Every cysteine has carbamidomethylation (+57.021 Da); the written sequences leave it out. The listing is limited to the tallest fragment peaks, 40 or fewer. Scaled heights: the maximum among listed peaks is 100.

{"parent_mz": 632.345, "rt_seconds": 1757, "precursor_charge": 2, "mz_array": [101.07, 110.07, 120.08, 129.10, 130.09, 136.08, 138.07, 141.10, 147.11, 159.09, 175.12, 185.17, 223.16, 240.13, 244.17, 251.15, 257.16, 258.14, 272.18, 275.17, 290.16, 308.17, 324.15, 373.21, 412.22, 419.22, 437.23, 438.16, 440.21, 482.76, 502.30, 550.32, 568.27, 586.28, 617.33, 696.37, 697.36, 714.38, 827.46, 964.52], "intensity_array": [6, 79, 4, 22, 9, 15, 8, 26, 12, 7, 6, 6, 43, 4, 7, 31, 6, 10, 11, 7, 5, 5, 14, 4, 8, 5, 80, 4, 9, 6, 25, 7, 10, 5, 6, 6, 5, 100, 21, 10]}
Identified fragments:
- y1+ +K, 147.11
- y2+ +Q, 275.17
- y5+ +GGL, 502.30
- y6+ +D, 617.33
- y7+ +P, 714.38
- y8+ +I, 827.46
- y9+ +H, 964.52
- y9++, 482.76
- b3+ +IWH, 437.23
- y1-H2O+, 129.10
- y1-NH3+, 130.09
- y2-H2O+, 257.16
- y2-NH3+, 258.14
- y7-H2O+, 696.37
- b3-H2O+, 419.22
- a2+, 272.18
- int HI-CO, 223.16
- int HI, 251.15
- int WH, 324.15
- int PDGGL, 440.21
- int PDGGLQ, 568.27
- imm. Q, 101.07
- imm. H, 110.07
- imm. W, 159.09
Matches:
1. IWHIPDGGLQK	99%
Chemical formula: C59H90N16O15
Matched intensity: 82%
Order not shown by the fragments: I1-W2, G7-L9

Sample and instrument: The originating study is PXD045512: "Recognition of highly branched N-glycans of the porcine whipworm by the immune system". The sample was prepared from Trichuris suis. Protease used: trypsin. Source instrument: Q Exactive.